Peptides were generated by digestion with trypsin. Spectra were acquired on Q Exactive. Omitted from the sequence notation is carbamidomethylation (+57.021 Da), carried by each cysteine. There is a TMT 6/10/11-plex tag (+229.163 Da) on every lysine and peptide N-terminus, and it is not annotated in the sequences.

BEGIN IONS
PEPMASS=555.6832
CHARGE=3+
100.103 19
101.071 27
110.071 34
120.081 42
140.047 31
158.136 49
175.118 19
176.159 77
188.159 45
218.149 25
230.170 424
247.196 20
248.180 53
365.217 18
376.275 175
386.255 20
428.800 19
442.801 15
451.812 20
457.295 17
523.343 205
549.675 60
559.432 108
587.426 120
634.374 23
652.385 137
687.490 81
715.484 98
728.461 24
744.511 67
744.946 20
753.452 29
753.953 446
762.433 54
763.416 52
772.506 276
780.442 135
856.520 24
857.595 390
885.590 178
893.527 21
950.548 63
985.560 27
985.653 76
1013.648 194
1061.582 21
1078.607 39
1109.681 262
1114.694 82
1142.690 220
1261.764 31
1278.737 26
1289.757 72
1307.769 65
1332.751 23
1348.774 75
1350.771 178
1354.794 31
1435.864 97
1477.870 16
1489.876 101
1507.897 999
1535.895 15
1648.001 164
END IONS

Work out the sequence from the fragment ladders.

A precursor at m/z 555.6832 with charge 3+ means a neutral mass of 1664.028 Da.

Reading from the C-terminal end, the y series starts at water plus a proton (19.018):
y1 376.275: +357.257 = K(+229.16)
y2 523.343: +147.068 = F
y3 652.385: +129.042 = E
y4 780.442: +128.057 = Q
y5 893.527: +113.085 = L/I
y6 950.548: +57.021 = G
y7 1078.607: +128.059 = Q
Spacing between the final y ion and MH+: 586.43 = K(+229.16) with the terminal +229.16

b-ion series, N-terminus onward, starting at 1.007 (a proton):
b1 587.426: +586.419 = K(+229.16) with the terminal +229.16
b2 715.484: +128.058 = Q
b3 772.506: +57.022 = G
b4 885.590: +113.084 = L/I
b5 1013.648: +128.058 = Q
b6 1142.690: +129.042 = E
b7 1289.757: +147.067 = F
From: last b ion; to: whole peptide (MH+ - H2O); difference: 357.27 = K(+229.16)

KQGIQEFK is the matched peptide, and its calculated mass is 1664.023 Da. Caveat: nothing in these steps tells L from I.

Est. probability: 99%
Peak identities: cleaved tag (230.170); a4+ (857.595); b3+ (772.506); b6+ (1142.690); y2+ (523.343); b5+ (1013.648); b4+ (885.590); y1+ (376.275); y3+ (652.385); y4+ (780.442); b1+ (587.426); a1+ (559.432); b2+ (715.484); a6+ (1114.694); a2+ (687.490); a5+ (985.653); b7+ (1289.757); a3+ (744.511); y6+ (950.548); parent-H2O+++ (549.675); y4-H2O+ (762.433); y4-NH3+ (763.416); Imm-F (120.081); y7+ (1078.607); a7+ (1261.764); Imm-Q (101.071); y3-H2O+ (634.374); y7-NH3+ (1061.582); y5+ (893.527)